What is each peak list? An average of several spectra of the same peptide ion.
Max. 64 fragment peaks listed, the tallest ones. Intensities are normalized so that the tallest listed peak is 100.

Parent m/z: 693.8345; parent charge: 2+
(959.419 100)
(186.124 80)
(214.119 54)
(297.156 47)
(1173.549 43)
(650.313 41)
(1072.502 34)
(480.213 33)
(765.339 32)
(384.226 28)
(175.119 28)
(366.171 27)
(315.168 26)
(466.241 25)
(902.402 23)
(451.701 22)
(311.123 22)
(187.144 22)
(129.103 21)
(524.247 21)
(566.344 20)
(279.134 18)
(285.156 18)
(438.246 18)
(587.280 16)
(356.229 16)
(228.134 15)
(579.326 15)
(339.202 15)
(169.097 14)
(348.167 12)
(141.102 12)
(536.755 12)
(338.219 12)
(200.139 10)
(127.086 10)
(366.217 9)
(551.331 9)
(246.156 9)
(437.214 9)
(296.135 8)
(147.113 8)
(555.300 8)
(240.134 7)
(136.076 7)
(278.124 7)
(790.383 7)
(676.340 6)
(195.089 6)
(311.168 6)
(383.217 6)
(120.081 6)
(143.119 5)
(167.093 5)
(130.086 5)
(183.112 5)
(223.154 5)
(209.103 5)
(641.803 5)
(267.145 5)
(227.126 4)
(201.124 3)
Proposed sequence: NVTIGHDC(+57.02)MIAR
Confidence: firm
PTMs: carbamidomethylation on C8
Formula: C56H95N19O18S2
Intensity explained: 55%
Backbone bonds with an ion: 8 of 11
Residues the ladder does not order: N1-V2, C8-I10
Assigned peaks: 167.093: int. GH-CO, 175.119: y1, 183.112: int. VT-H2O, 186.124: a2, 195.089: int. GH, 201.124: int. VT, 214.119: b2, 246.156: y2, 297.156: b3-H2O, 315.168: b3, 451.701: y7++, 480.213: y8++, 536.755: y9++, 587.280: y10++, 650.313: y5, 765.339: y6, 902.402: y7, 959.419: y8, 1072.502: y9, 1173.549: y10

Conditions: organism=Escherichia coli. Fragmentation was carried out by HCD.